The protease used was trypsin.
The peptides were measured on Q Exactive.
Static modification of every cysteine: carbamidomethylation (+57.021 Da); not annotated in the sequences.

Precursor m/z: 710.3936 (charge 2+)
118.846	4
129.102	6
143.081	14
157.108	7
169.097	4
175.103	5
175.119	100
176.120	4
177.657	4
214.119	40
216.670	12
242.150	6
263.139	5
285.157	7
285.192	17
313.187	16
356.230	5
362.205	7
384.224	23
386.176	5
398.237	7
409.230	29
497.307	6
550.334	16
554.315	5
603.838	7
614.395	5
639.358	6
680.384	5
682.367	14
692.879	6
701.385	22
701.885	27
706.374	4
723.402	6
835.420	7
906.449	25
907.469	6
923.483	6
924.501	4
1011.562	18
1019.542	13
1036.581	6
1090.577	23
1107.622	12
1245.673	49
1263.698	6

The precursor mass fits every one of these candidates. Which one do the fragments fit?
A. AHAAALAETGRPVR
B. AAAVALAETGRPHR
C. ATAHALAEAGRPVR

B
Totals of matched b and y ions: 2 for A, 13 for B and 2 for C.

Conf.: 0.99
Interpreted peaks:
y1 175.12
b13 1245.67
b3 214.12
y3 409.23
p-NH3++ 701.89
y8-NH3 906.45
b5 384.22
y10-NH3 1090.58
p-H2O++ 701.39
b11 1011.56
a4 285.19
b7-H2O 550.33
b4 313.19
b2 143.08
y9-NH3 1019.54
y1-H2O 157.11
y11++ 603.84
y7-NH3 835.42
y8 923.48
y6 723.40
int. AAV 242.15
b6 497.31
y12++ 639.36
a5 356.23
y6-NH3 706.37